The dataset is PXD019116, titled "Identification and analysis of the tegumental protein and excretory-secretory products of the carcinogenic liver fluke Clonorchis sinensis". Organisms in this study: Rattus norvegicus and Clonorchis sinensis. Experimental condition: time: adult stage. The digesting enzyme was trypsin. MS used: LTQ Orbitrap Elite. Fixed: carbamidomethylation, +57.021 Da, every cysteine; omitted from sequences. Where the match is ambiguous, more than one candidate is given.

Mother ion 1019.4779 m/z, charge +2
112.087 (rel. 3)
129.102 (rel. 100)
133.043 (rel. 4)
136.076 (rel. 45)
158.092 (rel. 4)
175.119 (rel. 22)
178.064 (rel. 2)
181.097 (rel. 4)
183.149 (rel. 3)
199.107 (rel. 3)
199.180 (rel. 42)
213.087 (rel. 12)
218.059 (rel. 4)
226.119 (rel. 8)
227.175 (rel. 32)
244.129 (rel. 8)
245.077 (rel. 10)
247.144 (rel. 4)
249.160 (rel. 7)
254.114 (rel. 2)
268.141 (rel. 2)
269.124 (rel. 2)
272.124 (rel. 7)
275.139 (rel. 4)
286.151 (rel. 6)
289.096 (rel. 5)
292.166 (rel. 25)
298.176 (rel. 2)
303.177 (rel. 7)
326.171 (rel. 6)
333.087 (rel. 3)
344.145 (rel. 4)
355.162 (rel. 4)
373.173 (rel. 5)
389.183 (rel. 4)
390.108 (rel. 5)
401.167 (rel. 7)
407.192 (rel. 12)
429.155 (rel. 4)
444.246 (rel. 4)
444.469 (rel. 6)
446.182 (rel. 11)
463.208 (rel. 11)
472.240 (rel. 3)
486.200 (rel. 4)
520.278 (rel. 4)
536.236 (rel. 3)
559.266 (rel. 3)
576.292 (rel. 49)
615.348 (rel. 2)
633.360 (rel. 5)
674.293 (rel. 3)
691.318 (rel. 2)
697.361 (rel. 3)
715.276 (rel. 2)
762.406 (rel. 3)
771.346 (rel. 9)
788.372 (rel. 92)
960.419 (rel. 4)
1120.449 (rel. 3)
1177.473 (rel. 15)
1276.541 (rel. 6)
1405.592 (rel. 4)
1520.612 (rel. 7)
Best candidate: ILYKDEVGCGDPDICQR - very strong, 99%
Modifications: only the fixed ones; Mass error: +5.7 ppm; Share of listed intensity explained: 75%; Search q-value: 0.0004; From protein: Sodium/glucose cotransporter 4 (CSKR_113533, A0A8T1M823); Taxon: Clonorchis sinensis; Precursor neutral mass: 2036.941 Da; Order taken from the database: Y3-K4, G10-D11
Annotated peaks: y1 = 175.12 | y2 = 303.18 | y3 = 463.21 | y4 = 576.29 | y5 = 691.32 | y6 = 788.37 | y8 = 960.42 | y9 = 1120.45 | y10 = 1177.47 | y11 = 1276.54 | y12 = 1405.59 | y13 = 1520.61 | b2 = 227.18 | b5 = 633.36 | b6 = 762.41 | y1-NH3 = 158.09 | y2-NH3 = 286.15 | y3-NH3 = 446.18 | y4-NH3 = 559.27 | y5-NH3 = 674.29 | y6-NH3 = 771.35 | b5-H2O = 615.35 | a2 = 199.18 | internal DP = 213.09 | internal GC = 218.06 | internal KD = 244.13 | internal DE = 245.08 | internal CQ = 289.10 | internal YK = 292.17 | internal PDI = 326.17 | internal CGD = 333.09 | internal DEV = 344.15 | internal KDE-H2O = 355.16 | internal KDE = 373.17 | internal GCGD = 390.11 | internal DEVG = 401.17 | internal YKD = 407.19 | internal KDEV = 472.24 | internal PDIC = 486.20 | internal LYKD = 520.28 | internal YKDE = 536.24 | R-NH3 immonium = 112.09 | C(cam) immonium = 133.04 | Y immonium = 136.08